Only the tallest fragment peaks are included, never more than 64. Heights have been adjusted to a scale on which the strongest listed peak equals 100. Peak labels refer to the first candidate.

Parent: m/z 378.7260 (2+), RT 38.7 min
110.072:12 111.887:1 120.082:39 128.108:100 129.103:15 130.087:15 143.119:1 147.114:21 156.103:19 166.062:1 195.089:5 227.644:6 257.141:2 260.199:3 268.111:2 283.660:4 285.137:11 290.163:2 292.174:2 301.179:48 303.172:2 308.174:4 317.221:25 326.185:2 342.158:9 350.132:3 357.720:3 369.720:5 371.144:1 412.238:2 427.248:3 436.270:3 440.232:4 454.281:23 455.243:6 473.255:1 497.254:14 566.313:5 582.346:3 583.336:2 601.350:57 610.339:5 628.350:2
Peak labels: y1 (147.114), y2 (260.199), y3 (317.221), y4 (454.281), y4 2+ (227.644), y5 (601.350), y5 2+ (301.179), b1 (156.103), b2 (303.172), b3 (440.232), b4 (497.254), b5 (610.339), y1-H2O (129.103), y1-NH3 (130.087), y4-H2O (436.270), a1 (128.108), a3 (412.238), a5 (582.346), p-H2O 2+ (369.720), int HG (195.089), int FH-CO (257.141), int FH (285.137), int HGL (308.174), int FHG (342.158), int FHGL (455.243), imm(H) (110.072), imm(F) (120.082)
Rank 1: [Acetyl]-IFHGLK (98%)
Theoretical neutral mass: 755.4330 Da; Error: +5.9 ppm; Matched intensity: 93%; Observed mass: 755.437 Da; Order taken from the database: none

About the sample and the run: Derived from Homo sapiens. Enzyme: trypsin. Note that fragmentation was by HCD.